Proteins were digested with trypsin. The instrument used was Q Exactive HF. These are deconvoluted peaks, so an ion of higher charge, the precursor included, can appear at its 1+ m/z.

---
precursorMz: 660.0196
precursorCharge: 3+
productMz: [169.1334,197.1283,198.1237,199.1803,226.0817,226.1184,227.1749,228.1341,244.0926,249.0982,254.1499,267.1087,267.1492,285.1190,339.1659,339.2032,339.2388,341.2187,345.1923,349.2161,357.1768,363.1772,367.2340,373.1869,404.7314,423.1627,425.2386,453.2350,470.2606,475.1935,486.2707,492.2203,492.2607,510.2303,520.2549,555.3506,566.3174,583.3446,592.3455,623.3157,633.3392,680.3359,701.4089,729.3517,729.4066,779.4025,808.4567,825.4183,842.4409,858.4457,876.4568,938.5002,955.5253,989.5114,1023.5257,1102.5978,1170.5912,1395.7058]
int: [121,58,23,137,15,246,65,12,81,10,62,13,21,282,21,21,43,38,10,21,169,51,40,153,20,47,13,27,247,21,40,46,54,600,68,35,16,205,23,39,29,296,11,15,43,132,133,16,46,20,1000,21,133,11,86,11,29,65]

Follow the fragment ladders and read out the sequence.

Given a precursor m/z of 660.0196 and a charge of 3+, the neutral mass equals 1977.037 Da.

y-ion ladder, read starting at the C-terminus, from H2O plus a proton (19.018):
y2 285.1190: +266.1012 = a gap that may be E + H (this step gives no order)
y4 510.2303: +225.1113 = a gap that may be P + Q (this step gives no order)
y5 623.3157: +113.0854 = L/I
y6 680.3359: +57.0202 = G
y7 779.4025: +99.0666 = V
y8 876.4568: +97.0543 = P
y9 1023.5257: +147.0689 = F
y10 1170.5912: +147.0655 = F
y12 1395.7058: +225.1146 = a gap that may be P + Q (this step gives no order)
MH+ - last y ion: 582.34 = an unassigned stretch

Reading the b ions from the N-terminus, with a proton (1.007) as the start:
b2 227.1749: +226.1676 = possibly L/I + L/I
b3 341.2187: +114.0438 = N
b4 470.2606: +129.0419 = E
b5 583.3446: +113.0840 = L/I
b7 808.4567: +225.1121 = a gap that may be P + Q (this step gives no order)
b8 955.5253: +147.0686 = F
b9 1102.5978: +147.0725 = F

That gives [226.1676 Da]NEL[225.1121 Da]FFPVGL[225.1113 Da][266.1012 Da]; these steps do not settle the rest. Each L may be isoleucine.

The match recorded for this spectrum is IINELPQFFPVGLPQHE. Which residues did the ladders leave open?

226.1676 Da is II, whose residues add up to 226.168.
225.1121 Da is PQ, whose residues add up to 225.111.
225.1113 Da is PQ, whose residues add up to 225.111.
266.1012 Da is HE, whose residues add up to 266.102.
Its calculated mass is 1977.036 Da, and the precursor gives 1977.037.

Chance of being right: 99%
Assigned peaks:
- y2, 285.1190
- y4, 510.2303
- y5, 623.3157
- y6, 680.3359
- y7, 779.4025
- y8, 876.4568
- y9, 1023.5257
- y10, 1170.5912
- y12, 1395.7058
- b2, 227.1749
- b3, 341.2187
- b4, 470.2606
- b5, 583.3446
- b7, 808.4567
- b8, 955.5253
- b9, 1102.5978
- y2-H2O, 267.1087
- y4-H2O, 492.2203
- y8-H2O, 858.4457
- b4-NH3, 453.2350
- b5-NH3, 566.3174
- b8-NH3, 938.5002
- a2, 199.1803
- a5, 555.3506
- internal PV-CO, 169.1334
- internal PV, 197.1283
- internal PQ-CO, 198.1237
- internal NE-H2O, 226.0817
- internal PQ, 226.1184
- internal IN, 228.1341
- internal NE, 244.0926
- internal PVG, 254.1499
- internal INE-H2O, 339.1659
- internal LPQ, 339.2032
- internal INE, 357.1768
- internal PQH, 363.1772
- internal PVGL, 367.2340
- internal PQF, 373.1869
- internal LPQF, 486.2707
- internal PQFF, 520.2549
- internal PVGLPQ, 592.3455